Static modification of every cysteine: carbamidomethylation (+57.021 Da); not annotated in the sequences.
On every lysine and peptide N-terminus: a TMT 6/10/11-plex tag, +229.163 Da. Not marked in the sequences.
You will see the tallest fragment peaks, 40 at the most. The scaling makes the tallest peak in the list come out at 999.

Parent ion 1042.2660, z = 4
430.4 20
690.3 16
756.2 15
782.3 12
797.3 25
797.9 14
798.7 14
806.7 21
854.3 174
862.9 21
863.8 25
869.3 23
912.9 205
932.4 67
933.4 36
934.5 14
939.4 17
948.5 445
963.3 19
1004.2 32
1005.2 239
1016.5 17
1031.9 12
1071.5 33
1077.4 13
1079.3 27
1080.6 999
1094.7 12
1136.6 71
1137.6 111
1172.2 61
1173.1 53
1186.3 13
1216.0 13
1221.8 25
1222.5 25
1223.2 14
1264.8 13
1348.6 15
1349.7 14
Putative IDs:
1. SLPYNQPGTCYTLVALPTEDPTAVACTFSCVM[+15.9949]K [fairly high]
Calculated monoisotopic mass: 4165.0286 Da; Bonds covered: 6 of 32; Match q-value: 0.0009; Measured neutral mass: 4165.035 Da
Annotation: 430.4 b2; 862.9 b13 2+; 869.3 y5; 912.9 b14 2+; 932.4 b6; 933.4 b6 isotope; 948.5 b15 2+; 1136.6 y18 2+; 1172.2 y19 2+; 1221.8 y20 2+

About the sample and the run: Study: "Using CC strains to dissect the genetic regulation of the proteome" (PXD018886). The material is from Mus musculus. Experimental condition: material: liver; strain: Collaborative Cross inbred strains (mixed); mixed: 10 Collaborative Cross mice of both sexes plus pooled reference channel. Protein cleavage by trypsin. Tandem mass spectra were obtained on Orbitrap Fusion Lumos by means of CID fragmentation. Fragment masses are of low resolution, good to about 0.5 m/z.